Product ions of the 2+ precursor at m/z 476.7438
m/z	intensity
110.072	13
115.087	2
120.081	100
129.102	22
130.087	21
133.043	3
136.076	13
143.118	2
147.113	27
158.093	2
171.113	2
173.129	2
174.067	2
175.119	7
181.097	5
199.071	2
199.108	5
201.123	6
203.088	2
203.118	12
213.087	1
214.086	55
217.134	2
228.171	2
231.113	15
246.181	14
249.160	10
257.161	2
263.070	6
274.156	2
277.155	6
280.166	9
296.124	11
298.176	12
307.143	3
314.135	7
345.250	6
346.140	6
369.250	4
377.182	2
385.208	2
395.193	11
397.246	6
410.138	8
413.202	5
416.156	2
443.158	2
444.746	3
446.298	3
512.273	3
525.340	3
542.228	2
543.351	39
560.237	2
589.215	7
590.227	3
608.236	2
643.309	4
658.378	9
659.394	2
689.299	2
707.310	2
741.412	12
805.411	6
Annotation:
- 120.081: imm F
- 129.102: y(1)-H2O
- 130.087: y(1)-NH3
- 147.113: y(1)
- 171.113: int(PT-CO)
- 173.129: int(TV-CO)
- 181.097: int(PT-H2O)
- 199.108: int(PT)
- 201.123: int(TV)
- 213.087: int(DP)
- 228.171: y(2)-H2O
- 231.113: b(2)-CH4SO
- 246.181: y(2)
- 263.070: int(M[Oxidation]D)
- 280.166: int(PTV-H2O)
- 296.124: int(DPT-H2O)
- 298.176: int(PTV)
- 314.135: int(DPT)
- 345.250: y(3)
- 346.140: b(3)-CH4SO
- 397.246: int(PTVV)
- 410.138: b(3)
- 413.202: int(DPTV)
- 444.746: parent-CH4SO²⁺
- 446.298: y(4)
- 525.340: y(5)-H2O
- 543.351: y(5)
- 590.227: b(5)-H2O
- 608.236: b(5)
- 643.309: b(6)-CH4SO
- 658.378: y(6)
- 689.299: b(6)-H2O
- 707.310: b(6)
- 741.412: y(7)-CH4SO
- 805.411: y(7)
Proposed peptide: FM[Oxidation]DPTVVK
How sure: 99%
Mods: oxidation on M2
Formula: C43H69N9O13S
Monoisotopic mass: 951.4736 Da
Bond coverage: 7 of 7
Precursor neutral mass: 951.473 Da

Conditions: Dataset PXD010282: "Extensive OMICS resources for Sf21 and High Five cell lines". Organisms in this study: Spodoptera frugiperda and Trichoplusia ni. Sample details: strain: Sf21; material: cells; extract: tryptic peptides, high pH reversed-phase prefractionated; method: MaxQuant Andromeda peak list, HCD FTMS. Cleaved with trypsin. Note that fragments of known charge are reported as if singly charged.